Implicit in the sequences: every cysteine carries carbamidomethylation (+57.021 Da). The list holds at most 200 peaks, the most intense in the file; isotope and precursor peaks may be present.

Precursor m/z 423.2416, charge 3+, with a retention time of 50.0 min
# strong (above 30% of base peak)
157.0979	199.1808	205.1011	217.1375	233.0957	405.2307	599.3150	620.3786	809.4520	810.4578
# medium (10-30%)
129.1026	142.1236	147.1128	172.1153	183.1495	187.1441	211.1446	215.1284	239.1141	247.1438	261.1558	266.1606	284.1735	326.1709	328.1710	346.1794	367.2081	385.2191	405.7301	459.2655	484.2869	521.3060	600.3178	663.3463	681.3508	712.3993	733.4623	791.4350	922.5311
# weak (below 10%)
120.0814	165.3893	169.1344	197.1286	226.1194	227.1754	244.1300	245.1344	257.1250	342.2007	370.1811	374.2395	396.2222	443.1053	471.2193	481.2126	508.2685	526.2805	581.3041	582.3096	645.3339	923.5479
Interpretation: ITMLPLDVTHK - 0.99
Backbone bonds with an ion: 8 of 10
Species: Brucella abortus
Precursor neutral mass: 1266.703 Da
Fragment matches:
y1-H2O 129.1026
y1 147.1128
int LP-CO 183.1495
a2 187.1441
b2-H2O 197.1286
int TM-CO 205.1011
int LP 211.1446
int TM 233.0957
int TH 239.1141
y2-H2O 266.1606
y2 284.1735
int PLD 326.1709
b3-H2O 328.1710
b3 346.1794
y3-H2O 367.2081
y3 385.2191
y7-H2O++ 396.2222
y7++ 405.2307
y7++ M+1 405.7301
b4 459.2655
y4 484.2869
y5-H2O 581.3041
y5-H2O M+1 582.3096
y5 599.3150
y5 M+1 600.3178
int PLDVTH 663.3463
y6 712.3993
y7-H2O 791.4350
y7 809.4520
y7 M+1 810.4578
y8 922.5311

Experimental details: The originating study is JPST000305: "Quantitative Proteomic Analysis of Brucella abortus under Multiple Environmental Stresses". Species of origin: Brucella abortus. Experimental condition: strain: 104-M; material: cells. Peptides were generated by digestion with trypsin. Run on Q Exactive.